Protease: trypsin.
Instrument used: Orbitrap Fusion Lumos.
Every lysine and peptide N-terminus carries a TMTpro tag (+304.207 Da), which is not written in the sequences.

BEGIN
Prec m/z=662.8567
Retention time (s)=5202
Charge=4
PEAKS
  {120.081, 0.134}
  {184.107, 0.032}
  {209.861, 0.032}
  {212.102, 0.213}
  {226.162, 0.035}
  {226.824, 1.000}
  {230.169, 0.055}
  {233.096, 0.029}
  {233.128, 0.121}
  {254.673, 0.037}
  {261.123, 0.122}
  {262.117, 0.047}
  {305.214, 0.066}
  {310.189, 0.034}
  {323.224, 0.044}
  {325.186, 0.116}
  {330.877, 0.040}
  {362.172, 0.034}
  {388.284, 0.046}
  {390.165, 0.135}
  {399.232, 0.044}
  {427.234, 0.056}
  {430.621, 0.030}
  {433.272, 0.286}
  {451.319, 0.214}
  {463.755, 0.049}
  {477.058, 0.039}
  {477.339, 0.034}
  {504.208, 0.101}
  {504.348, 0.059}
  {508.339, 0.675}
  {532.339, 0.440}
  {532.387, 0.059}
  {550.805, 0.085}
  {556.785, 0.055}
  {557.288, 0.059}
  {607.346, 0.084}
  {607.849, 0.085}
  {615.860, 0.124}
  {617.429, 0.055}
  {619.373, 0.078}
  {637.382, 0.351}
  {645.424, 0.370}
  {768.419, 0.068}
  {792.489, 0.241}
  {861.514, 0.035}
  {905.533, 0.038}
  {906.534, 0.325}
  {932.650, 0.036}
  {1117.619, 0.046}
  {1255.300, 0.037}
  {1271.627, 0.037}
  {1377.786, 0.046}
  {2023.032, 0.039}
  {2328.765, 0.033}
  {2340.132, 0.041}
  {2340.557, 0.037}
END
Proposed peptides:
1. QVIFNPNLFPYENMEGK | near certain
Mods: only the fixed ones
Elemental formula: C110[13C]14H188N24[15N]4O33S
Calculated monoisotopic mass: 2647.3965 Da
Precursor mass error: +0.4 ppm
Explained intensity: 65%
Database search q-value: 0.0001
Precursor neutral mass: 2647.398 Da
Ion assignments: 120.081 is imm. F, 184.107 is int NP-CO, 212.102 is int NP, 226.162 is y1^2, 233.128 is int PY-CO, 254.673 is y2^2, 261.123 is int PY, 262.117 is int FN, 305.214 is intact tag, 310.189 is y3-H2O^2, 325.186 is int PNL, 390.165 is int PYE, 433.272 is b1, 451.319 is y1, 504.208 is int PYEN, 504.348 is a2, 508.339 is y2, 532.339 is b2, 617.429 is a3, 619.373 is y3-H2O, 637.382 is y3, 645.424 is b3, 768.419 is y4, 792.489 is b4, 906.534 is b5, 1117.619 is b7, 1271.627 is y8, 1377.786 is b9